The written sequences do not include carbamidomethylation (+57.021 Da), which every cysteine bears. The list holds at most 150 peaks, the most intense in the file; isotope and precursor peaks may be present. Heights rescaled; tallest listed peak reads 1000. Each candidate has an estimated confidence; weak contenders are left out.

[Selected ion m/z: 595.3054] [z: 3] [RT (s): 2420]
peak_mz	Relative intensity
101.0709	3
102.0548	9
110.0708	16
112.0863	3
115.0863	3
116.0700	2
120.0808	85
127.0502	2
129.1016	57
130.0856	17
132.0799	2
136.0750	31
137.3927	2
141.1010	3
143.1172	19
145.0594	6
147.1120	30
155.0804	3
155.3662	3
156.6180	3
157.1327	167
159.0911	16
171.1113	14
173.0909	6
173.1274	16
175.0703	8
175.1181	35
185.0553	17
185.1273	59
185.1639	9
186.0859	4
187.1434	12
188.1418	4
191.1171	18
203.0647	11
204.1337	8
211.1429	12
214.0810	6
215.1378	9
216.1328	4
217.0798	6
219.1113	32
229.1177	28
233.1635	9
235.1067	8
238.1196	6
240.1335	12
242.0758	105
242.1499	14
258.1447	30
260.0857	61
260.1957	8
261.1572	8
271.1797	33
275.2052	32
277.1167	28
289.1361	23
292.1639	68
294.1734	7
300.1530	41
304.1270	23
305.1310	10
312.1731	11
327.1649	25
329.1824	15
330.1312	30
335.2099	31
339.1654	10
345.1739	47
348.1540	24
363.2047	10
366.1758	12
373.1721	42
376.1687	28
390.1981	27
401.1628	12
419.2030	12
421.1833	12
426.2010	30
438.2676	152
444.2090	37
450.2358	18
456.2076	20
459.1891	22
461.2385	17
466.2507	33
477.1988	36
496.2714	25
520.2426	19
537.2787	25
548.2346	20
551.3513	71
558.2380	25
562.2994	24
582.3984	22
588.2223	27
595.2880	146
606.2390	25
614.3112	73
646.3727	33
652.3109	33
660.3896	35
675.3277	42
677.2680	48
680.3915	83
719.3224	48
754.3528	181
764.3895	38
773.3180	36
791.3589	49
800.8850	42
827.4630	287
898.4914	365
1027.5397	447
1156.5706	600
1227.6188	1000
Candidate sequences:
#1 ALDSGLAEEAFEIYKK (high)
PTMs: none | Calculated monoisotopic mass: 1782.9040 Da | Error: -5.4 ppm | Intensity explained: 72% | Bonds covered: 13 of 15 | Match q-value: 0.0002 | Stretches of unproven order: A1-L2, S4-G5
Interpreted peaks:
mz,ion
147.1120,y1+
275.2052,y2+
438.2676,y3+
551.3513,y4+
680.3915,y5+
827.4630,y6+
898.4914,y7+
1027.5397,y8+
1156.5706,y9+
1227.6188,y10+
614.3112,y10++
185.1273,b2+
300.1530,b3+
444.2090,b5+
129.1016,y1-H2O+
130.0856,y1-NH3+
157.1327,a2+
127.0502,int. SG-H2O
143.1172,int. GL-CO
145.0594,int. SG
171.1113,int. GL
175.0703,int. DS-CO
185.0553,int. DS-H2O
191.1171,int. AF-CO
203.0647,int. DS
219.1113,int. AF
229.1177,int. LD
240.1335,int. SGL-H2O
242.0758,int. DSG-H2O
242.1499,int. GLA
258.1447,int. SGL
260.0857,int. DSG
277.1167,int. FE
292.1639,int. YK
329.1824,int. SGLA
348.1540,int. EAF
373.1721,int. LDSG
390.1981,int. FEI
401.1628,int. AEEA
461.2385,int. AFEI
102.0548,imm E
120.0808,imm F
136.0750,imm Y

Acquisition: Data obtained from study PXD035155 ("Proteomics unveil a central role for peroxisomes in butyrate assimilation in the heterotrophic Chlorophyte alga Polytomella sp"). Sample source (organism): Polytomella sp. SAG 198.80. The sample: strain: SAG 198.80; material: cells; medium: HAP medium with acetate (1 gC/L); time: exponential growth phase. The enzyme used for digestion was trypsin. Acquisition was done on Q Exactive HF.